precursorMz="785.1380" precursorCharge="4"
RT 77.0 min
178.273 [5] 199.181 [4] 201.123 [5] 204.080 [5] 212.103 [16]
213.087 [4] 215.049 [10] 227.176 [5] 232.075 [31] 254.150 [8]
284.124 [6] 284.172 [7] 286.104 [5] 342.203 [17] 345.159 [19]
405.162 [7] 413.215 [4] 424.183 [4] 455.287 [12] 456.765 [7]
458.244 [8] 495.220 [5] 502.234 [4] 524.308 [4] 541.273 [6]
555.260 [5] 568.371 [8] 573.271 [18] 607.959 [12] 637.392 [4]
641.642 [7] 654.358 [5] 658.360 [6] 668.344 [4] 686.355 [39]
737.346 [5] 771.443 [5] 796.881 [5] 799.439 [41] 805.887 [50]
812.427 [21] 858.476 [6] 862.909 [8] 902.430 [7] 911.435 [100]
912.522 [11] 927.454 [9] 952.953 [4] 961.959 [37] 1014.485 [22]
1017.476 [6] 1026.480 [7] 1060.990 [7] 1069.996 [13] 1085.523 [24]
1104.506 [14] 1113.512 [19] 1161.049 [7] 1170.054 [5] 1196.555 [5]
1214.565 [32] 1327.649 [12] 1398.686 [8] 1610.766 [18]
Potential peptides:
1. AC(cam)ILDILLSSETPNPDAIEASN(deam)GTIQEHK [confident]
Mods: carbamidomethylation on C2 and deamidation on N22
Share of listed intensity explained: 93%
Backbone bonds with an ion: 24 of 28
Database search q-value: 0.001
Taxon: Saccharomyces cerevisiae
Fragment annotation: 199.181 [IL-28 internal], 201.123 [LS internal], 204.080 [a2], 212.103 [PN internal], 213.087 [PD internal], 227.176 [IL internal], 232.075 [b2], 284.124 [PDA internal], 284.172 [y2], 342.203 [ILD internal], 345.159 [b3], 405.162 [SSET internal], 413.215 [y3], 424.183 [PNPD internal], 455.287 [ILDI internal], 458.244 [b4], 495.220 [PNPDA internal], 502.234 [C(cam)ILD internal], 541.273 [y4], 555.260 [b5-18], 573.271 [b5], 607.959 [y17^3], 641.642 [y18^3], 654.358 [y5], 658.360 [a6], 668.344 [b6-18], 686.355 [b6], 771.443 [a7], 796.881 [y15-18^2], 799.439 [b7], 805.887 [y15^2], 812.427 [y7], 862.909 [y16^2], 902.430 [y17-18^2], 911.435 [y17^2], 912.522 [b8], 927.454 [y8], 952.953 [y18-18^2], 961.959 [y18^2], 1014.485 [y9], 1017.476 [y19-18^2], 1026.480 [y19^2], 1060.990 [y20-18^2], 1069.996 [y20^2], 1085.523 [y10], 1104.506 [y21-18^2], 1113.512 [y21^2], 1161.049 [y22-18^2], 1170.054 [y22^2], 1196.555 [y11-18], 1214.565 [y11], 1327.649 [y12], 1398.686 [y13], 1610.766 [y15]

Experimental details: This one is from Saccharomyces cerevisiae. The sample: run type: fraction series; material: purified MCM2-7 double hexamer-Sld3/Sld7 protein complex; treatment: BS3 crosslinking; dose: 5 mM BS3; extract: tryptic peptides, size exclusion enriched crosslinked peptides; fraction: SEC fraction 7. For digestion, trypsin was used. Data were collected on Orbitrap Fusion Lumos.